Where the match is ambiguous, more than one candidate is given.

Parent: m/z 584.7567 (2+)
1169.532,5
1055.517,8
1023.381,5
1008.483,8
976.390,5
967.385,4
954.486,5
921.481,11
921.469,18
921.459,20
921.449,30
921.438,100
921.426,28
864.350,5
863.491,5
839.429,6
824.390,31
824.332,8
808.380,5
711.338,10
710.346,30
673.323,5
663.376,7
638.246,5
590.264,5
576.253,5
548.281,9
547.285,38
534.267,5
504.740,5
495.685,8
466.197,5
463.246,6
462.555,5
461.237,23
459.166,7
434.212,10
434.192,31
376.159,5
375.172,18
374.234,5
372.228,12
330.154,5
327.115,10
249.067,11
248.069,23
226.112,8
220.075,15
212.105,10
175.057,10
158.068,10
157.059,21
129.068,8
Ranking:
- C(+57.02)SPNYLGSDR - confident
Modifications: carbamidomethylation on C1; Molecular formula: C47H73N15O18S; Theoretical neutral mass: 1167.4979 Da; Precursor mass error: +0.8 ppm; Backbone bonds with an ion: 6 of 9; Source protein: Sperm microtubule inner protein 6 (SPMIP6, A0A2I3RIL6); Residues: 97-106; Taxon: Pan troglodytes; Order not fixed by the main ion series: G7-R10
Peak identities: y8 (921.438), y5 (547.285), y7 (824.390), y4 (434.192), y6 (710.346), b2 (248.069), a2 (220.075), internal PN (212.105), b3-H2O (327.115), y9 (1008.483), b4 (459.166), y9++ (504.740), b9-H2O (976.390)

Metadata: The study covers Pan troglodytes and Pongo pygmaeus. The sample: material: sperm cells. The proteins had been digested by trypsin. Analysis was carried out on Orbitrap Fusion.